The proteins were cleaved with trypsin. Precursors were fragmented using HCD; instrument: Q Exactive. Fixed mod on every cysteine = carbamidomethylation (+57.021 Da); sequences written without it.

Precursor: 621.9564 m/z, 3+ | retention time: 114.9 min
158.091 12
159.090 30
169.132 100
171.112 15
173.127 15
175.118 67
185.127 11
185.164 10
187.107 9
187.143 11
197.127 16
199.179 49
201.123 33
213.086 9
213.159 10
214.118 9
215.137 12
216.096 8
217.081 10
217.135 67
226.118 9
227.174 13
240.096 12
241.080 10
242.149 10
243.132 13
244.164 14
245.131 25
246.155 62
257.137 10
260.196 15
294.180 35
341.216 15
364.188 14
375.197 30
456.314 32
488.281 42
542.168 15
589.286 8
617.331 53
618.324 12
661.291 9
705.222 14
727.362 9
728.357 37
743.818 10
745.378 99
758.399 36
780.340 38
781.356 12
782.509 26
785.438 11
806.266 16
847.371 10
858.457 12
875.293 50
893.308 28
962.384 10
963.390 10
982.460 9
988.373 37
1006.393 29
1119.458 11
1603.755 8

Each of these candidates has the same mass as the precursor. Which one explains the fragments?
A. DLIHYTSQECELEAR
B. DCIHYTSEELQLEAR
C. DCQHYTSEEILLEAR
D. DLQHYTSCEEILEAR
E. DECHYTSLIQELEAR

E. Matched b and y ions per candidate: 5 for A, 6 for B, 4 for C, 4 for D and 13 for E.

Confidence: high
Matched peaks: 158.091 is y(1)-NH3, 173.127 is int. SL-CO, 175.118 is y(1), 199.179 is int. LI-CO, 201.123 is int. SL, 215.137 is int. EL-CO, 217.081 is a(2), 227.174 is int. LI, 242.149 is int. IQ, 243.132 is int. EL, 246.155 is y(2), 364.188 is y(6)-H2O^2, 375.197 is y(3), 488.281 is y(4), 542.168 is b(4), 617.331 is y(5), 705.222 is b(5), 727.362 is y(6)-H2O, 728.357 is y(6)-NH3, 745.378 is y(6), 806.266 is b(6), 858.457 is y(7), 875.293 is b(7)-H2O, 893.308 is b(7), 988.373 is b(8)-H2O, 1006.393 is b(8), 1119.458 is b(9)